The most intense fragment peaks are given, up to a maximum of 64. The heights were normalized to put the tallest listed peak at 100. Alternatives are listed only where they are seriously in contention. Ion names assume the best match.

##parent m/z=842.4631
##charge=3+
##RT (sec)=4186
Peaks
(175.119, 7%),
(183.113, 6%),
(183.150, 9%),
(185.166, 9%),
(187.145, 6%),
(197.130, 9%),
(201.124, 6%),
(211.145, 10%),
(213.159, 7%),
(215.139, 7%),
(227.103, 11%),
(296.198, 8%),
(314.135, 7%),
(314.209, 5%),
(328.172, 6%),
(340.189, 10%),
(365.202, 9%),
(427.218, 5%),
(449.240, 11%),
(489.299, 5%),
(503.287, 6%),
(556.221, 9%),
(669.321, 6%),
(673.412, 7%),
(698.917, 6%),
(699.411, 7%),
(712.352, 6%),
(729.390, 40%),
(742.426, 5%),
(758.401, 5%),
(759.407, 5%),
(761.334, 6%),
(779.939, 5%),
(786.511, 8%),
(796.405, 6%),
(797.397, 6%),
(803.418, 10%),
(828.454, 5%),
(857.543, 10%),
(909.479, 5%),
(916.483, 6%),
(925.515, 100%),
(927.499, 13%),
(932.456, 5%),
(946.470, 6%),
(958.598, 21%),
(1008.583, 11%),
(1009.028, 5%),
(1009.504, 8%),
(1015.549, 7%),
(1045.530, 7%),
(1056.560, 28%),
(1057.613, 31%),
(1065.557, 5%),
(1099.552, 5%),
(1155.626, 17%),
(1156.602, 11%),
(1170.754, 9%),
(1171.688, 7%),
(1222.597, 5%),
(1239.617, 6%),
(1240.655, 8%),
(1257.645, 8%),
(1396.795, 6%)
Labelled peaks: 175.119: y1 +R, 503.287: y4 +ISQ, 729.390: y6 +PE, 365.202: y6^2, 828.454: y7 +V, 925.515: y8 +P, 1056.560: y9 +M, 1155.626: y10 +V, 213.159: b2 +LV, 314.209: b3 +T, 1257.645: b12, 712.352: y6-NH3, 296.198: b3-H2O, 1239.617: b12-H2O, 185.166: a2, 183.113: internal-VT-H2O, 187.145: internal-TI-CO, 197.130: internal-PV, 201.124: internal-VT, 215.139: internal-TI, 227.103: internal-PE, 328.172: internal-VMP, 340.189: internal-PEI, 427.218: internal-PEIS
Assignment: LVTIMLANNETGIVMPVPEISQR, probability 90%
Chemical formula: C110H189N29O34S2
Calculated mass: 2524.3393 Da
Mass error: +11.1 ppm
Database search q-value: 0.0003
Order taken from the database: L1-V2, I4-G12, P18-E19, I20-Q22

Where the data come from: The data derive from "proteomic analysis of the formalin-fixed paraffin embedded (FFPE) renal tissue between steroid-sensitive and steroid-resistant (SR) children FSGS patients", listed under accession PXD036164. The sample originates from Homo sapiens. Conditions of this sample: material: kidney biopsy, formalin-fixed paraffin-embedded; clinical group: focal segmental glomerulosclerosis (children). Digestion protease: trypsin. The spectra come from Q Exactive HF, and fragmentation was by HCD.